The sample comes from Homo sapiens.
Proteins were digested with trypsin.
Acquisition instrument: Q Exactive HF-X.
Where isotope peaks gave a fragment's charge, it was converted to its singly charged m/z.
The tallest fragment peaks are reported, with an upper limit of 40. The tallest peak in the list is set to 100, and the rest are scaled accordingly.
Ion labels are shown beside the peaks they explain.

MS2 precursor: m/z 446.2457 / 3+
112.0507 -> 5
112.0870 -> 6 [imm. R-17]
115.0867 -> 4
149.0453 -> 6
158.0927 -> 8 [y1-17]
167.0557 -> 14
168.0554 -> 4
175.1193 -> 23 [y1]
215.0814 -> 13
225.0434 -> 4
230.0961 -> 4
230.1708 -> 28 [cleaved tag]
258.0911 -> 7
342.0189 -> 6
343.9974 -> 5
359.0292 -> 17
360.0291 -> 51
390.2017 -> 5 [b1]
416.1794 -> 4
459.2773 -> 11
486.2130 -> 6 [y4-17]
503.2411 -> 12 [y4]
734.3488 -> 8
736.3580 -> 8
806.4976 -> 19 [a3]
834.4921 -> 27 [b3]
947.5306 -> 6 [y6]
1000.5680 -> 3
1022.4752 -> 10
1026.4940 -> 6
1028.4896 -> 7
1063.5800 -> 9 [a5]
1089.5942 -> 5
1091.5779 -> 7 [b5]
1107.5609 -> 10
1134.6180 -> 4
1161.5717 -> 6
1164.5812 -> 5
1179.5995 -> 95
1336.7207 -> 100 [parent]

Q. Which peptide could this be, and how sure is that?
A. {"[TMT6plex]-C[Carbamidomethyl]SK[TMT6plex]PC[Carbamidomethyl]AR": "probable, 95%"}

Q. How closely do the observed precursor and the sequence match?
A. Against the calculated m/z of 446.2458, the error is -0.3 ppm.

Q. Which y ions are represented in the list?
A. y1, y4 and y6.